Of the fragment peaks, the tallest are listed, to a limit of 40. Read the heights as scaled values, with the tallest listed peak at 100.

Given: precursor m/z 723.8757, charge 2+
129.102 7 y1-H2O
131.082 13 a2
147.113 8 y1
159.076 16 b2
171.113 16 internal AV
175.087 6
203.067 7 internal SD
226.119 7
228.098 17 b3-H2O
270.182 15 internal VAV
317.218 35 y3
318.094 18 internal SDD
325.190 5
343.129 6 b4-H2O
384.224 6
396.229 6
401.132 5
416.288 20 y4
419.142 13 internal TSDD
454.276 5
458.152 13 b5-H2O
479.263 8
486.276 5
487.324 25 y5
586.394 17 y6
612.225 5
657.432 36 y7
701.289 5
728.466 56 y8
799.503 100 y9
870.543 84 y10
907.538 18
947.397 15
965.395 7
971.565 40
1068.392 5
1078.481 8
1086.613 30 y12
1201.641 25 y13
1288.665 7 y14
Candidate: GTSDDTAAAAVAVGLK
Confidence in the match: firm
Mods: none | Elemental formula: C60H103N17O24 | Intensity explained: 79% | Cleavages seen: 12 of 15 | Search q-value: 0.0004 | Source protein: Trifunctional enzyme subunit alpha, mitochondrial (LOC113493488, A0A7E5VG73) | Measured neutral mass: 1445.737 Da | Peptide ends: one end was not made by the enzyme

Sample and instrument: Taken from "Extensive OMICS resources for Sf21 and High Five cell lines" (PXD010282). Species listed for the study: Spodoptera frugiperda and Trichoplusia ni. Sample details: strain: High Five; material: cells; extract: tryptic peptides, high pH reversed-phase prefractionated; method: MaxQuant Andromeda peak list, HCD FTMS. Proteolysis: trypsin. Note that fragments of known charge are reported as if singly charged.